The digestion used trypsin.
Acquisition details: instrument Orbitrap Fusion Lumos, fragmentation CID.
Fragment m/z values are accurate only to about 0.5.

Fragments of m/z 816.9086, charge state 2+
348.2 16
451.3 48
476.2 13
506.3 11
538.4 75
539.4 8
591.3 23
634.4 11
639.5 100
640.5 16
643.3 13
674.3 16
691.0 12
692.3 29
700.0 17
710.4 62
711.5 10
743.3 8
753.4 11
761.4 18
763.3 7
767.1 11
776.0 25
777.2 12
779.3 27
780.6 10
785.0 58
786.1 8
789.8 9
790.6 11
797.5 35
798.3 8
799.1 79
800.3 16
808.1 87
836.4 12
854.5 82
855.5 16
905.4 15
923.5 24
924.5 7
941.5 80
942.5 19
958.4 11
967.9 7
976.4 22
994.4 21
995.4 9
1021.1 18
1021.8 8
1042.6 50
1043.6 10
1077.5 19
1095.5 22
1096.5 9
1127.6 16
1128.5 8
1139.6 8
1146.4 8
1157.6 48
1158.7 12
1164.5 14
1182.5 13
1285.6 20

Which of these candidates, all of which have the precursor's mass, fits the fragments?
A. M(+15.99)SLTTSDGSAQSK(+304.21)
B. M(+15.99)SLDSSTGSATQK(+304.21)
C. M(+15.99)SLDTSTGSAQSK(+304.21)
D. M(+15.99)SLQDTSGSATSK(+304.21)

D fits best. Matched b and y ions stand at 10 for A, 7 for B, 10 for C and 23 for D.

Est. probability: 0.99
Fragment annotation: 348.2 is b3+; 451.3 is y1+; 476.2 is b4+; 538.4 is y2+; 539.4 is y2+ isotope; 591.3 is b5+; 639.5 is y3+; 640.5 is y3+ isotope; 643.3 is y10++; 674.3 is b6-H2O+; 692.3 is b6+; 700.0 is y11++; 710.4 is y4+; 711.5 is y4+ isotope; 743.3 is y12++; 761.4 is b7-H2O+; 779.3 is b7+; 797.5 is y5+; 798.3 is y5+ isotope; 808.1 is parent-H2O++; 836.4 is b8+; 854.5 is y6+; 855.5 is y6+ isotope; 905.4 is b9-H2O+; 923.5 is b9+; 941.5 is y7+; 942.5 is y7+ isotope; 976.4 is b10-H2O+; 994.4 is b10+; 995.4 is b10+ isotope; 1042.6 is y8+; 1043.6 is y8+ isotope; 1077.5 is b11-H2O+; 1095.5 is b11+; 1096.5 is b11+ isotope; 1139.6 is y9-H2O+; 1157.6 is y9+; 1158.7 is y9+ isotope; 1164.5 is b12-H2O+; 1182.5 is b12+; 1285.6 is y10+